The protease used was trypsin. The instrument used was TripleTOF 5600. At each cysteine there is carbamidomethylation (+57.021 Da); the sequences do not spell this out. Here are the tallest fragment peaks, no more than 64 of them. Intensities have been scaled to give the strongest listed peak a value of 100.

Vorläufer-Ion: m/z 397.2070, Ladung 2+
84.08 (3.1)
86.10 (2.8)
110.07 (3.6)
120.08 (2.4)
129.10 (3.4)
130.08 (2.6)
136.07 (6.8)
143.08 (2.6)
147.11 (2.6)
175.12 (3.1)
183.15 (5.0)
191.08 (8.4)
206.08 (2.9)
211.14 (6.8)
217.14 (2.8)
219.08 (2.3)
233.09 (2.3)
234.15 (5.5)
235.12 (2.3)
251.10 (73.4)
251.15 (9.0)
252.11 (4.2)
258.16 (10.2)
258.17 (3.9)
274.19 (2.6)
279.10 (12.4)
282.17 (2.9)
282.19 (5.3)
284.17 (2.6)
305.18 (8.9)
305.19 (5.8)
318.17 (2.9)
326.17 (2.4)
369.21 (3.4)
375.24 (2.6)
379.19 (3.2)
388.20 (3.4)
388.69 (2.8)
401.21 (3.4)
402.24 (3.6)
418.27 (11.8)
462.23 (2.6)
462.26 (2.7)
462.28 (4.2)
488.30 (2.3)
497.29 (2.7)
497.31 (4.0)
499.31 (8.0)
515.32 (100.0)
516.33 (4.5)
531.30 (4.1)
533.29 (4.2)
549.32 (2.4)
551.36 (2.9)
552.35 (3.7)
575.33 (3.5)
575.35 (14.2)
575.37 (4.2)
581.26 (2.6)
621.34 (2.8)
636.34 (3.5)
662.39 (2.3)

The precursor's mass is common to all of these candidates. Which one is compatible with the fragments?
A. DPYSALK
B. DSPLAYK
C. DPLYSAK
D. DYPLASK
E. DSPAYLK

Answer: D

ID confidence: 0.85
What each peak is:
234.15 → y2
305.18 → y3
418.27 → y4
515.32 → y5
258.16 → y5^2
279.10 → b2
130.08 → y1-NH3
497.31 → y5-H2O
251.10 → a2
388.20 → precursor-H2O^2
183.15 → PL-CO internal
211.14 → PL internal
84.08 → K-NH3 immonium
86.10 → L/I immonium
136.07 → Y immonium